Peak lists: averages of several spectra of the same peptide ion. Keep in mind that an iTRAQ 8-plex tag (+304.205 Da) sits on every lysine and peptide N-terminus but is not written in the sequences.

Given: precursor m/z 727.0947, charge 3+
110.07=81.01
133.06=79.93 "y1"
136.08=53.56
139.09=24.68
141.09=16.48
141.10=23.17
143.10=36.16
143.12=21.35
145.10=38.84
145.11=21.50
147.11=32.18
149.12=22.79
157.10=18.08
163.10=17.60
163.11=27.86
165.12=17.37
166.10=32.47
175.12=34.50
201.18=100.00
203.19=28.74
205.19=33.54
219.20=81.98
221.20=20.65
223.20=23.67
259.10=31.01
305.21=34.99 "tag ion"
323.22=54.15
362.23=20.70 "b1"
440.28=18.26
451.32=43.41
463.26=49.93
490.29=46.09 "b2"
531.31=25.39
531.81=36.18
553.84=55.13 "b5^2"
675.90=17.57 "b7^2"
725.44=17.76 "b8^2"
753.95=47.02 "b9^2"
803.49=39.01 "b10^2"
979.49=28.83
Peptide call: GQPSKPFVGVLSAGIN (99%)
Modifications: only the fixed ones; Elemental formula: C85[13C]14H163N25[15N]2O27; Calculated monoisotopic mass: 2178.2622 Da; Source protein: Maltose/maltodextrin-binding periplasmic protein (malE, P0AEX9); Position in protein: 278-293; Species: Escherichia coli; Stretches of unproven order: P3-K5, P6-F7, L11-I15

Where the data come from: Material from Escherichia coli was analysed. The experiment used HCD for fragmentation.